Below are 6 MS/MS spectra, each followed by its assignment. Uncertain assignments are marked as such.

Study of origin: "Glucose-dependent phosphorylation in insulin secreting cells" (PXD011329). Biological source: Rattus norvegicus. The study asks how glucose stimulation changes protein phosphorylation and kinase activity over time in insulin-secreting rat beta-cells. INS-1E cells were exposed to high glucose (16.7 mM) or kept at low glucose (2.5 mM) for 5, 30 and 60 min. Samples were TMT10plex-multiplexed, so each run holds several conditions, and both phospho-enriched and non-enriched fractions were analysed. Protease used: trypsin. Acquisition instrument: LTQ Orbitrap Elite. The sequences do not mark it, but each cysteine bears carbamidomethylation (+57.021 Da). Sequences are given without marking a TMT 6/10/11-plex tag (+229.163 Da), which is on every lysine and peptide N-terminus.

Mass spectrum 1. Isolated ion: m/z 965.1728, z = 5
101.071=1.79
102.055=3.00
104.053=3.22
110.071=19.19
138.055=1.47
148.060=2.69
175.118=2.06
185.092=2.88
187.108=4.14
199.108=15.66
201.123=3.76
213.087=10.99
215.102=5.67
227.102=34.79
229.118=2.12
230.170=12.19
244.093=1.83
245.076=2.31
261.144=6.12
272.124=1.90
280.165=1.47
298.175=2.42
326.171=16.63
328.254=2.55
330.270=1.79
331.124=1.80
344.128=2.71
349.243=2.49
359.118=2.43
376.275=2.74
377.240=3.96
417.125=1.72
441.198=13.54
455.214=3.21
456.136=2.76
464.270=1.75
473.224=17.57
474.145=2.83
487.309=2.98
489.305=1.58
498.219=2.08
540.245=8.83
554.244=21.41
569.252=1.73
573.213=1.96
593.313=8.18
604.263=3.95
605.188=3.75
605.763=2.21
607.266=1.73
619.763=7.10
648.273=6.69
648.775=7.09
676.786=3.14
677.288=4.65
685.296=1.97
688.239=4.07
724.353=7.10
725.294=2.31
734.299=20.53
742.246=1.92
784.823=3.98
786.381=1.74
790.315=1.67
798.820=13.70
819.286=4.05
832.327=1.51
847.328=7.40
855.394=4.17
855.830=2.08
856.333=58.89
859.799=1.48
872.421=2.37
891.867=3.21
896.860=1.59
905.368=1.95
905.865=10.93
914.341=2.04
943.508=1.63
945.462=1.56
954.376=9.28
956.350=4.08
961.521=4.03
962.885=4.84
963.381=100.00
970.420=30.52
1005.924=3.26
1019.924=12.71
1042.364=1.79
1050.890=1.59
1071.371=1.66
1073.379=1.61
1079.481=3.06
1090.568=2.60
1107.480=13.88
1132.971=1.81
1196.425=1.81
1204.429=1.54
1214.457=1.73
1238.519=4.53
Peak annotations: y1 = 148.060, y2 = 261.144, y4 = 473.224, y5 = 604.263, y6 = 961.521, y7 = 1090.568, b1 = 377.240, b2 = 464.270, b3 = 593.313, b4 = 724.353, b5 = 855.394, b6 = 970.420, b7 = 1107.480, b7++ = 554.244, b8 = 1238.519, b8++ = 619.763, b9++ = 648.273, b10++ = 676.786, b11++ = 734.299, b12++ = 798.820, b13++ = 856.333, y4-H2O = 455.214, y6-H2O = 943.508, b11-H2O++ = 725.294, b13-H2O++ = 847.328, a1 = 349.243, a7 = 1079.481, internal PD-CO = 185.092, internal VD-CO = 187.108, internal PE-CO = 199.108, internal DL-CO = 201.123, internal PD = 213.087, internal VD = 215.102, internal PE = 227.102, internal DL = 229.118, internal QD = 244.093, internal DE = 245.076, internal VDG = 272.124, internal DLP = 326.171, internal MPD = 344.128, internal GGDE = 359.118, internal GDED = 417.125, internal PEVD = 441.198, internal EK = 487.309, internal KM = 489.305, internal PEVDG = 498.219, internal PEVDGA = 569.252, imm. Q = 101.071, imm. E = 102.055, imm. M = 104.053, imm. H = 110.071, cleaved tag = 230.170, b9++ M+1 = 648.775, b10++ M+1 = 677.288
Sequences that fit:
1) FSEMMDHMGGDEDADLPEVDGADDDS(ph)QDS(ph)DDEKMPDLE selected as M+1 [0.90]
2) FSEMMDHMGGDEDADLPEVDGADDDS(ph)Q(deam)DS(ph)DDEKMPDLE [0.05]
A deamidated peptide is hard to tell from a heavier isotope of the unmodified one.
Calculated mass: 4819.8250 Da | Protein match: Prostaglandin E synthase 3 (Ptges3l1, Q5PQL9) | Species: Rattus norvegicus | Order taken from the database: A14-D31, P35-D36

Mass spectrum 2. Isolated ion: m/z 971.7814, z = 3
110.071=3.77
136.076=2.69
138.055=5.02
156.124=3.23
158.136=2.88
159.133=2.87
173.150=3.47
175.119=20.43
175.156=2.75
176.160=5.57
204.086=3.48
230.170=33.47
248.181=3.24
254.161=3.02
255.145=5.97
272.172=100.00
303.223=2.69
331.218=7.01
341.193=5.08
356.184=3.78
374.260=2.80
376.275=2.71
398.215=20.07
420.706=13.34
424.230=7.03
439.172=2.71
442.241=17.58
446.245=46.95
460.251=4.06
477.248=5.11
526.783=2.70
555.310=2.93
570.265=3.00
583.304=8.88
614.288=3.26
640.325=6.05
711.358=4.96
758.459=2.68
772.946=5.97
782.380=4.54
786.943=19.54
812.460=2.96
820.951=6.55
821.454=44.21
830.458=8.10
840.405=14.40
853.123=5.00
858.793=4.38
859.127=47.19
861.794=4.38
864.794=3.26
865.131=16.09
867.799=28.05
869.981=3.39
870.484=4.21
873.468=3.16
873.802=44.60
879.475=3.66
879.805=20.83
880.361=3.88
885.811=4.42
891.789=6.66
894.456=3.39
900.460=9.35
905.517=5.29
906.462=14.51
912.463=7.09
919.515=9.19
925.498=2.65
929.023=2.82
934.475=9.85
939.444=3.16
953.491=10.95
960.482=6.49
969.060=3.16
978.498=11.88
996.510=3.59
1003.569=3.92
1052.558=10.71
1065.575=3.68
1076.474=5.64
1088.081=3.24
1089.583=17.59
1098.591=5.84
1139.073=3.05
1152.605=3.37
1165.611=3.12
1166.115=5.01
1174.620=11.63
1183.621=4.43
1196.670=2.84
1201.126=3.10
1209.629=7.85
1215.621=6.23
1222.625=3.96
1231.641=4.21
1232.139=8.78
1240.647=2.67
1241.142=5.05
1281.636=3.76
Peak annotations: y1 = 175.119, y2 = 272.172, y3 = 439.172, b1 = 331.218, b2 = 446.245, b3 = 583.304, b4 = 640.325, b5 = 711.358, b5++ = 356.184, b6 = 840.405, b6++ = 420.706, b7 = 953.491, b7++ = 477.248, b8 = 1052.558, b8++ = 526.783, b9 = 1215.621, b10++ = 786.943, y2-H2O = 254.161, y2-NH3 = 255.145, y3-H3PO4 = 341.193, y4-H3PO4 = 442.241, y6-H3PO4 = 614.288, y8-H3PO4 = 880.361, y10-H3PO4 = 1076.474, b11-H3PO4++ = 821.454, b12-H3PO4++ = 869.981, b13-H3PO4++ = 919.515, a1 = 303.223, a3 = 555.310, a7 = 925.498, imm. H = 110.071, imm. Y = 136.076, cleaved tag = 230.170, b12-H3PO4++ M+1 = 870.484
Sequences that fit:
1) TDHGAEIVYKS(ph)PVVS(ph)GDTS(ph)PR [0.99]
Calculated mass: 2912.3165 Da | Order taken from the database: S11-T18

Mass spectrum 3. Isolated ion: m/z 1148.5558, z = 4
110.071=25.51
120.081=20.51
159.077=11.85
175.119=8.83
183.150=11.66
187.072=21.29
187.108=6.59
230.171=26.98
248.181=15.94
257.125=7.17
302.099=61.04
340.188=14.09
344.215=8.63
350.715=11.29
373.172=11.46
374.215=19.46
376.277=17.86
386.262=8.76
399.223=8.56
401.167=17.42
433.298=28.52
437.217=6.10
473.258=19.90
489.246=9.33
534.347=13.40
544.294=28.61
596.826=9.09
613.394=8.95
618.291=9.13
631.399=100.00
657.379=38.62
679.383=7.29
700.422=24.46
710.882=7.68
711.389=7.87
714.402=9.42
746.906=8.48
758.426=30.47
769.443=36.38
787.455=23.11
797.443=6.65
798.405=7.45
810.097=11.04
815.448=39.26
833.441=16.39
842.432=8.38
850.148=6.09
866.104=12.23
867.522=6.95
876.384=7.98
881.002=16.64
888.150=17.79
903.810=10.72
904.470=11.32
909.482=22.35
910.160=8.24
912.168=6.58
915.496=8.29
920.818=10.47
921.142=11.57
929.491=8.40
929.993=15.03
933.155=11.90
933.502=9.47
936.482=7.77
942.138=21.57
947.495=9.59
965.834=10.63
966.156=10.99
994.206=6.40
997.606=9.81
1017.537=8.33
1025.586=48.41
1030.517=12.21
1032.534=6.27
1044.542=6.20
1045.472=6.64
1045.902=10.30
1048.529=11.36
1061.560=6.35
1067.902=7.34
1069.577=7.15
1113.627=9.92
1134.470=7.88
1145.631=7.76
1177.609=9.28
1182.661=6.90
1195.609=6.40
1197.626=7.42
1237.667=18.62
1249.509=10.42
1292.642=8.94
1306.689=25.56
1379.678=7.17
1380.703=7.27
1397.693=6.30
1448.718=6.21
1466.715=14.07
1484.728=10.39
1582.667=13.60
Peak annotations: y1 = 376.277, y2 = 433.298, y3 = 534.347, y4 = 631.399, y5 = 798.405, y7 = 1045.472, y12 = 1582.667, b1 = 344.215, b2 = 473.258, b3 = 544.294, b4 = 657.379, b5 = 758.426, b6 = 815.448, b8 = 1025.586, b10 = 1237.667, b13++ = 929.993, b19+++ = 842.432, b20+++ = 866.104, b22+++ = 942.138, b25+++ = 1032.534, y4-H2O = 613.394, y5-H3PO4 = 700.422, y5-H3PO4++ = 350.715, y6-H3PO4 = 787.455, y8-H3PO4 = 1048.529, y9-H3PO4 = 1195.609, b6-H2O = 797.443, b11-H3PO4 = 1306.689, b13-H3PO4++ = 881.002, internal TG = 159.077, internal DA = 187.072, internal IDHA = 437.217, imm. H = 110.071, imm. F = 120.081, cleaved tag = 230.171
Sequences that fit:
1) NEAITGPLPDS(ph)PKPM(ox)GIDHAIDALSSDFTCSS(ph)PTGK selected as M+1 [0.95]
Calculated mass: 4589.1717 Da | Protein match: Calpastatin (Cast, P27321) | Species: Rattus norvegicus | Order taken from the database: P7-L8, P9-D10, S11-K13, P14-H19, I21-D22, A23-L24, S26-T29, C30-S31

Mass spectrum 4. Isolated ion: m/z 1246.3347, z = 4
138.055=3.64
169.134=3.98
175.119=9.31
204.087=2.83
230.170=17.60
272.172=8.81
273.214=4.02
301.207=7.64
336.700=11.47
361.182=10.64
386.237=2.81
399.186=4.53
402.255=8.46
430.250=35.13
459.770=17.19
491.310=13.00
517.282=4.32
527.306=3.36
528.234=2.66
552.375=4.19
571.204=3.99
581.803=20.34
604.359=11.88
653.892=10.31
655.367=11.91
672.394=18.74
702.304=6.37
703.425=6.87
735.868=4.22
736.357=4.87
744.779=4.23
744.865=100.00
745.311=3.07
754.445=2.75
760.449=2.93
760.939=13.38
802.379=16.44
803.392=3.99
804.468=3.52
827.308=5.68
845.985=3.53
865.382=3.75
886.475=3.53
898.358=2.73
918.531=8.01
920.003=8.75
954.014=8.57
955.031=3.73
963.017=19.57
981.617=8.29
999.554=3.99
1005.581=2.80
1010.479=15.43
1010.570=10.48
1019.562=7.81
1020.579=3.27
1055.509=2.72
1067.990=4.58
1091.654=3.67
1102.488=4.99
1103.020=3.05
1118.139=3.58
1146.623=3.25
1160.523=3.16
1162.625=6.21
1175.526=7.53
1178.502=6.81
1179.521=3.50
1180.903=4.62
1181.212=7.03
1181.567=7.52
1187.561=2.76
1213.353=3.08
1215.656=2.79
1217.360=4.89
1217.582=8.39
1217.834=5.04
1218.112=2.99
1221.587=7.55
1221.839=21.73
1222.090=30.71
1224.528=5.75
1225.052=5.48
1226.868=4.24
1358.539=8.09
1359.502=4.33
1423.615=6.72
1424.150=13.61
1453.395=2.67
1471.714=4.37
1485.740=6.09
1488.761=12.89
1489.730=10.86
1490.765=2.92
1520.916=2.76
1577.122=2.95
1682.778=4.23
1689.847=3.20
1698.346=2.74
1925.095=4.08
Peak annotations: y1 = 175.119, y2 = 272.172, y5 = 672.394, y5++ = 336.700, y6++ = 386.237, y7 = 918.531, y7++ = 459.770, y8++ = 517.282, y9++ = 581.803, y12++ = 744.865, y13++ = 802.379, b1 = 301.207, b2 = 430.250, b3 = 527.306, b5 = 981.617, b5++ = 491.310, b7++ = 604.359, b8++ = 653.892, b9++ = 703.425, b10++ = 760.939, b14++ = 963.017, b15++ = 1019.562, y5-NH3 = 655.367, y12-NH3++ = 736.357, y19-H3PO4++ = 1102.488, y21-H3PO4++ = 1224.528, y25-H3PO4++ = 1423.615, b14-H2O++ = 954.014, a1 = 273.214, a2 = 402.255, precursor-H3PO4++++ = 1221.587, internal PVSD = 399.186, internal PVSDE = 528.234, internal PPK = 552.375, internal PNDED = 571.204, cleaved tag = 230.170, precursor-H3PO4++++ M+1 = 1221.839, precursor-H3PO4++++ M+2 = 1222.090
Sequences that fit:
1) AEPPKPEVVDSTESIPVSDEDS(ph)DAMVDDPNDEDFVPFRPR selected as M+1 [0.98]
Calculated mass: 4980.2942 Da | Protein match: Zinc finger MYM-type containing 3 (Zmym3, A0A8I6A895) | Species: Rattus norvegicus | Order taken from the database: P4-K5, P6-E7, S11-S14, P16-D27, P29-D31, P36-R38

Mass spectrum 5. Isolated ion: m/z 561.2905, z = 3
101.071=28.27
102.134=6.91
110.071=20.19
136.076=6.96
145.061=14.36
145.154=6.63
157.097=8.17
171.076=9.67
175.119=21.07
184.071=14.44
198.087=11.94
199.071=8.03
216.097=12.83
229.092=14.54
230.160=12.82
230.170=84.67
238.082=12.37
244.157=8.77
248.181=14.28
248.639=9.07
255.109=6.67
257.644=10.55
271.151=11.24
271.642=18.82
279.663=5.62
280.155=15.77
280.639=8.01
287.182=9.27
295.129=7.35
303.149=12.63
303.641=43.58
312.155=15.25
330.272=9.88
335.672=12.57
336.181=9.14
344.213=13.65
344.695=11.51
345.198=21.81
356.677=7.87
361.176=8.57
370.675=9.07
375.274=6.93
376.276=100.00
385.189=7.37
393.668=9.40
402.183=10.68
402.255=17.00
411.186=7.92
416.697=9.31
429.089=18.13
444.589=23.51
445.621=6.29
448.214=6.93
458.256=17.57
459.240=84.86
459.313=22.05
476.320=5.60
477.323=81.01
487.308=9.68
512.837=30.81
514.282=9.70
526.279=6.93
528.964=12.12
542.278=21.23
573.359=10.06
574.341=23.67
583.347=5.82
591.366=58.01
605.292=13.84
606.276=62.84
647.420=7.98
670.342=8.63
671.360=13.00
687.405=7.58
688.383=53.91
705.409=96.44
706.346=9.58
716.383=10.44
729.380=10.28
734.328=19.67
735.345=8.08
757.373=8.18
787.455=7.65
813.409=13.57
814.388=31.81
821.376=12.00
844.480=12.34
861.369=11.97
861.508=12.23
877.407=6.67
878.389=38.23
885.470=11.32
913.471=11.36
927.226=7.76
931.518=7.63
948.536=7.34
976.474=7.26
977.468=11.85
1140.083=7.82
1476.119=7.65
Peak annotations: y1 = 376.276, y2 = 477.323, y3 = 591.366, y4 = 705.409, y7 = 948.536, b1 = 344.213, b2 = 459.240, b3 = 606.276, b4 = 734.328, b6 = 878.389, y2-H2O = 459.313, y2-H2O++ = 230.160, y3-H2O = 573.359, y3-NH3 = 574.341, y3-H2O++ = 287.182, y4-H2O = 687.405, y4-NH3 = 688.383, y4-NH3++ = 344.695, y5-NH3 = 787.455, y6-NH3 = 844.480, b3-CH4SO = 542.278, b5-CH4SO = 757.373, b6-CH4SO = 814.388, b6-NH3 = 861.369, internal SG = 145.061, internal GV = 157.097, internal QS-H2O = 198.087, internal QS = 216.097, internal NN = 229.092, imm. Q = 101.071, cleaved tag = 230.170
Sequences that fit:
1) NN(deam)M(ox)QSGVNNTK [0.55]
2) N(deam)NM(ox)QSGVNNTK [0.40]
Positional isomers that this scan does not fully resolve.
Protein match: NADH dehydrogenase [ubiquinone] iron-sulfur protein 4, mitochondrial (Ndufs4, Q5XIF3) | Species: Rattus norvegicus

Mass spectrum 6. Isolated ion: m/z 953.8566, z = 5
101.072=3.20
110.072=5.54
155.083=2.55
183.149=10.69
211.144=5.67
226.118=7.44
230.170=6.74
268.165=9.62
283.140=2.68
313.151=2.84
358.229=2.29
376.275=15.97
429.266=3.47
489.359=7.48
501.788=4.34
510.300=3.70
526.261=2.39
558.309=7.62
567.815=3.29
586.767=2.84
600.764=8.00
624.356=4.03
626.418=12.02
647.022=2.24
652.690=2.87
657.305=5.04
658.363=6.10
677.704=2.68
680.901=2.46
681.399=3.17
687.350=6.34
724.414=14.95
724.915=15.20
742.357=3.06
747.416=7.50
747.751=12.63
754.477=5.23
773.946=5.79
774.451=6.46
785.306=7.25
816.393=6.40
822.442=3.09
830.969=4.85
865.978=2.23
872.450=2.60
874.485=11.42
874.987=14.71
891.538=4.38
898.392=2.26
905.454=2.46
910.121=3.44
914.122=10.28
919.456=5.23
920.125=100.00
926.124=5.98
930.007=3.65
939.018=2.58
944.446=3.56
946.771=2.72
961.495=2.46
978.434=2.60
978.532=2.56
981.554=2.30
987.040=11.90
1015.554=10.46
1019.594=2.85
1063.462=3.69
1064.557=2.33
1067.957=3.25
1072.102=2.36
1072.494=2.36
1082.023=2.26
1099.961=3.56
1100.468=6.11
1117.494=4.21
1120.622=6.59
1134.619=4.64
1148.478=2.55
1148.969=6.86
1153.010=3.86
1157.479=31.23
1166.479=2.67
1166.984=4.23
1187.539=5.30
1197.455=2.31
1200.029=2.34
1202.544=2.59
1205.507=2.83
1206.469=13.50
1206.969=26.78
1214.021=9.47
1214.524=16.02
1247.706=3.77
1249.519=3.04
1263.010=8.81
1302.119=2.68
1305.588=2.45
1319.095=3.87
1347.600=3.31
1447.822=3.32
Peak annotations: y1 = 376.275, y2 = 489.359, y3 = 626.418, y4 = 754.477, y5 = 891.538, y6 = 1019.594, y6++ = 510.300, y7 = 1134.619, y7++ = 567.815, y8 = 1247.706, y8++ = 624.356, y9++ = 680.901, y10 = 1447.822, y10++ = 724.414, y11++ = 773.946, y12++ = 830.969, y13++ = 874.485, y15++ = 987.040, y15+++ = 658.363, y16++ = 1015.554, y17++ = 1072.102, y18++ = 1120.622, y18+++ = 747.416, b2 = 358.229, b3 = 429.266, b4 = 558.309, b5 = 687.350, b6 = 816.393, b7 = 944.446, b9 = 1187.539, b20++ = 1206.469, b21++ = 1263.010, y6-NH3++ = 501.788, y13-NH3++ = 865.978, y14-NH3++ = 930.007, y15-NH3++ = 978.532, b19-H3PO4++ = 1099.961, b20-H3PO4++ = 1157.479, b20-H2O++ = 1197.455, b21-H3PO4++ = 1214.021, b23-H3PO4++ = 1319.095, b24-H3PO4++ = 1347.600, internal GP = 155.083, internal IP-CO = 183.149, internal IP = 211.144, internal PQ = 226.118, internal PLG = 268.165, internal GPQ = 283.140, internal PQS = 313.151, internal PQSNV = 526.261, imm. Q = 101.072, imm. H = 110.072, cleaved tag = 230.170, y9++ M+1 = 681.399, y10++ M+1 = 724.915, y18+++ M+1 = 747.751, y11++ M+1 = 774.451, y13++ M+1 = 874.987, b19-H3PO4++ M+1 = 1100.468, b20++ M+1 = 1206.969, b21-H3PO4++ M+1 = 1214.524
Sequences that fit:
1) GAAEEEQQDS(ph)GSEPRGDEDDIPLGPQSNVSLLDQHQHLK selected as M+1 [0.55]
2) GAAEEEQQDSGS(ph)EPRGDEDDIPLGPQSNVSLLDQHQHLK selected as M+1 [0.40]
Positional isomers that this scan does not fully resolve.
Protein match: Probable ATP-dependent RNA helicase DDX41 (Ddx41, A6KAR2) | Species: Rattus norvegicus